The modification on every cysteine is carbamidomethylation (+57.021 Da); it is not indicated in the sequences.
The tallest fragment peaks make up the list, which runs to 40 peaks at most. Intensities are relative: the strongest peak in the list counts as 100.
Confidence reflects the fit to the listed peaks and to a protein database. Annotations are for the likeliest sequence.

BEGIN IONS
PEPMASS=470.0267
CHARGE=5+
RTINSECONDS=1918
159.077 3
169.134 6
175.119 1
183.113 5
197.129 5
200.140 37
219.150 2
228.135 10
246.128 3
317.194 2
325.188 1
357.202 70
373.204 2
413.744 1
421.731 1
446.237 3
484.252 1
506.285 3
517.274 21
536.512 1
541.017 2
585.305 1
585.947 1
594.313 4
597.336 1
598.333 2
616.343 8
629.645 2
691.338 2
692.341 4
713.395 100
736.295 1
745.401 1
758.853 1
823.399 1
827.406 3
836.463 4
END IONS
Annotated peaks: 484.25 y4 | 597.34 y5 +I | 758.85 y13 2+ | 629.65 y16 3+ +IEK | 159.08 a2
Suggested sequence: DACIIEKGEEHCGHLIEAHK (60%)
Measured neutral mass: 2345.097 Da
Further peaks fit a co-eluting peptide: NLPVAEAAR, charge 2, m/z 470.77; its peaks: 175.12 y1 | 228.14 b2 | 317.19 y3 | 325.19 b3 | 446.24 y4 | 517.27 y5 | 616.34 y6 | 713.40 y7

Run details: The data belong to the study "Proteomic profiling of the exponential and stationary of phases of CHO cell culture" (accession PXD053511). The biological source of the sample is Cricetulus griseus. Digestion of the proteins employed trypsin. Measured on Orbitrap Eclipse (HCD).